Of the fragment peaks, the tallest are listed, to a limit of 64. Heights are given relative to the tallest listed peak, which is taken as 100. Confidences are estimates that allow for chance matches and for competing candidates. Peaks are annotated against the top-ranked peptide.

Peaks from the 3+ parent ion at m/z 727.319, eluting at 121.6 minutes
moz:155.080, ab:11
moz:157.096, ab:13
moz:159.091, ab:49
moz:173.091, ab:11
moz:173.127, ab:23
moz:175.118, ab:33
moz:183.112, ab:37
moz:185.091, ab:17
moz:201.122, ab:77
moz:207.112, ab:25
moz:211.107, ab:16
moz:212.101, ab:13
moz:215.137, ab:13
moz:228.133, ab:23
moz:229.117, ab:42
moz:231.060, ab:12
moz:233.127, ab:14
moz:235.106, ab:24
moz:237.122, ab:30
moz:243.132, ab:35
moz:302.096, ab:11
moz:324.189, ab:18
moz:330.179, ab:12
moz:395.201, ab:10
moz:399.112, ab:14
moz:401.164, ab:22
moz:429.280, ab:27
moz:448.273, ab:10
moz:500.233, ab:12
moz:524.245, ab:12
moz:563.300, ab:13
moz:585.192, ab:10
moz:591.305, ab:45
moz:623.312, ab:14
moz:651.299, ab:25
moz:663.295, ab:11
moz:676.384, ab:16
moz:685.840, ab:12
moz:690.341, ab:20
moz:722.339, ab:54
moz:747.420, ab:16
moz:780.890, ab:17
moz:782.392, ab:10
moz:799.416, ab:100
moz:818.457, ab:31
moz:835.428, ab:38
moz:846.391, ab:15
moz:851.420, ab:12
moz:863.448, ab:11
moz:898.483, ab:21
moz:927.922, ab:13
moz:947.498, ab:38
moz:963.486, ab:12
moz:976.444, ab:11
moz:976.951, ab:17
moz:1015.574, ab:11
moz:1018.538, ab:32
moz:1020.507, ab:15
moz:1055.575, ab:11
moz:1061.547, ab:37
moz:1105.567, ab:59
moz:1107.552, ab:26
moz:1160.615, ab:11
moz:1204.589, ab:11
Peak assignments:
175.118 → y1 +R
591.305 → y5
722.339 → y6 +M
835.428 → y7 +L
963.486 → y8 +Q
1020.507 → y9 +G
1204.589 → y11 +PS
173.091 → a2
159.091 → immonium W
Call: EATNDDSWGPSGQLMSEISR
Reliability: 0.90
Runners-up: none
Elemental formula: C89H138N26O36S
Intensity explained: 18%
Backbone bonds with an ion: 7 of 19
From protein: Clathrin interactor 1a (clint1a, A0A671Z374)
Protein positions: 30-49
Neutral mass: 2178.935 Da
Order taken from the database: E1-G9, P10-S11, S16-S19
Likely interfering peptide: EVLEFPSSEVYVPHNIYR, 3+, precursor 726.70. Ions: b2 229.117, y6 799.416, y7 898.483, y8 1061.547, y9 1160.615

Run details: The sample analysed here came from Sparus aurata. Sample conditions: material: skin mucus; treatment: repeated net-handling. The peptides come from proteins digested with trypsin. MS used: Q Exactive.